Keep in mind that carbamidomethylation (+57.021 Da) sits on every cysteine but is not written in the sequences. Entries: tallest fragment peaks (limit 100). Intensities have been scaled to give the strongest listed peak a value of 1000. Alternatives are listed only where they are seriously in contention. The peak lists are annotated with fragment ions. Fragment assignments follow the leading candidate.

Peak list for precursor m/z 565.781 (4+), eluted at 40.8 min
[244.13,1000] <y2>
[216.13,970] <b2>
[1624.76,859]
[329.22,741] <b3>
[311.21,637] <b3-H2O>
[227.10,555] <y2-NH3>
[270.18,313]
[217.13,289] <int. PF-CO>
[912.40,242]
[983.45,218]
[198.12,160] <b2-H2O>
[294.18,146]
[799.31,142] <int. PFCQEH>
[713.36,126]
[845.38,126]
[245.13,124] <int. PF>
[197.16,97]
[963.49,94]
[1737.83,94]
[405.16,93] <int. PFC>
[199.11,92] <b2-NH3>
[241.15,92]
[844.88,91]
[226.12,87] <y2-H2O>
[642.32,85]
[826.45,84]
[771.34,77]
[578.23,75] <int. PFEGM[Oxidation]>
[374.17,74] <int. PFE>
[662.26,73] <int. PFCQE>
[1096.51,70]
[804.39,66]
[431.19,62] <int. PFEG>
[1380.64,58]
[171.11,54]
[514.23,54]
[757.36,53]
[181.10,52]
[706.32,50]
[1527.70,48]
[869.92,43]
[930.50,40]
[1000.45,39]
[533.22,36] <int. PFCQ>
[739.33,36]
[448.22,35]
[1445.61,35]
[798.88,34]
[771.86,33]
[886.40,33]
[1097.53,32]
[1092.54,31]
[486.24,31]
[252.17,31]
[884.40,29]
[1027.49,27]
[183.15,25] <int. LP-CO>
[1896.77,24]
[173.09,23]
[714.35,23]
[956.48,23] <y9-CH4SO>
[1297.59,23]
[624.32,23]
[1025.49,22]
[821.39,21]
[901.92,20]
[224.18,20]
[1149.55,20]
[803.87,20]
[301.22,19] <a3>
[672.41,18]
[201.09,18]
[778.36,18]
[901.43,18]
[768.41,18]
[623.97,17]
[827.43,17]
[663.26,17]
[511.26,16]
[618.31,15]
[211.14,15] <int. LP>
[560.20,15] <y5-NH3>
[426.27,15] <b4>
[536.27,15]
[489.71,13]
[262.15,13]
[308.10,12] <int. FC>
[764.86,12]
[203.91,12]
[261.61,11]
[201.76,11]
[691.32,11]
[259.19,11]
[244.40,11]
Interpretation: SKLPFCQEHLAKPFEGM[Oxidation]PQ
Confidence in the match: very likely
PTMs: oxidation on M17
Formula: C101H154N26O29S2
Share of listed intensity explained: 55%
Backbone bonds with an ion: 4 of 18
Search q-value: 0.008
Source protein: CENP-V/GFA domain-containing protein (SMACR_06573, A0A8S8ZSD7)
Residues: 119-137
Organism: Sordaria macrospora
Precursor neutral mass: 2259.095 Da
Order not fixed by the main ion series: S1-K2, F5-M17, P18-Q19

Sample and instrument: The sample material stems from Sordaria macrospora. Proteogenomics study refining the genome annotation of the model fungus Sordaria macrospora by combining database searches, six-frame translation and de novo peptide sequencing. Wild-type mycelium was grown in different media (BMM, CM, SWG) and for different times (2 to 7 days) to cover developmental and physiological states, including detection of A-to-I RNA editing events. Experimental condition: strain: R19027 (wild type); genotype: wild type; genome: PRJNA391581; material: mycelium; time: 7 days; medium: BMM liquid medium; method: trypsin digestion, pH 8. The proteins had been digested by trypsin.